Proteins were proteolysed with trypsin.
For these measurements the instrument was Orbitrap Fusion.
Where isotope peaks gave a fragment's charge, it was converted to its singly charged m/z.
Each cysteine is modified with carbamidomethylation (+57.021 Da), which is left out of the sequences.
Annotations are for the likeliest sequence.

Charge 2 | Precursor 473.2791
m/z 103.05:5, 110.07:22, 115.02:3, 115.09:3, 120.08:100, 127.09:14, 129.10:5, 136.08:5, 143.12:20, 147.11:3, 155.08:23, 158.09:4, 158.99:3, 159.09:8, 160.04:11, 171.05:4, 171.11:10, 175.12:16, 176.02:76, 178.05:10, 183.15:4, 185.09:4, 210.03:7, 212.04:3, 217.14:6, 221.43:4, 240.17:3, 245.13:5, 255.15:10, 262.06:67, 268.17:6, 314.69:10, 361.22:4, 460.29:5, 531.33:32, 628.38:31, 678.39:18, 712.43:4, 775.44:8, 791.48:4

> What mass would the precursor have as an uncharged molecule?
It is 944.544 Da, since (m/z − 1.00728) × 2 gives that value.

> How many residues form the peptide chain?
9 residues.

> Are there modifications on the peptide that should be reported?
No reportable modification.

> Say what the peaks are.
175.12 = y1, 361.22 = y3, 460.29 = y4, 531.33 = y5, 678.39 = y6, 791.48 = y7, 155.08 = b2, 268.17 = b3, 158.09 = y1-NH3, 127.09 = a2, 240.17 = a3, 143.12 = internal AV-CO, 171.11 = internal AV, 120.08 = F immonium

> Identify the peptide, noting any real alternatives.
1. GPLFAVVSR - 0.99

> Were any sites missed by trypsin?
No missed sites.